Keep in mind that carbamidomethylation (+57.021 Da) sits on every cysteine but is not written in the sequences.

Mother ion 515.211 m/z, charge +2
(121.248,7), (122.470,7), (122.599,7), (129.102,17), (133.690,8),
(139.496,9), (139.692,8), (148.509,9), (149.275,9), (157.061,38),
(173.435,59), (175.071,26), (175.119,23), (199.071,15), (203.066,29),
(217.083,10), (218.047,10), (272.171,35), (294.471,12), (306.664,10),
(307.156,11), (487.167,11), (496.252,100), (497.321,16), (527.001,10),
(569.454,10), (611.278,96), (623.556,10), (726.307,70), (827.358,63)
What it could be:
* SDTDDGTYR (prob. 0.99)
PTMs: none
Molecular formula: C40H60N12O20
Theoretical neutral mass: 1028.4047 Da
Explained intensity: 58%
Bond coverage: 5 of 8
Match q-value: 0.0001
Order taken from the database: S1-D2, G6-Y8
Peak annotations: 175.071: a2+; 175.119: y1+; 199.071: internal DT-H2O; 203.066: b2+; 217.083: internal DT; 496.252: y4+; 611.278: y5+; 726.307: y6+; 827.358: y7+

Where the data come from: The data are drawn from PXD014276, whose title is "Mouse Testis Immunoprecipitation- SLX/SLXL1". The sample derives from Mus musculus. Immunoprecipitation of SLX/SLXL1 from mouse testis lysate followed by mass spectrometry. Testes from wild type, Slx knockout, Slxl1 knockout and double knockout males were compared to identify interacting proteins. Sample details: material: testis lysate; treatment: SLX/SLXL1 antibody immunoprecipitation. Digest: trypsin. The technique used to fragment the peptides was HCD.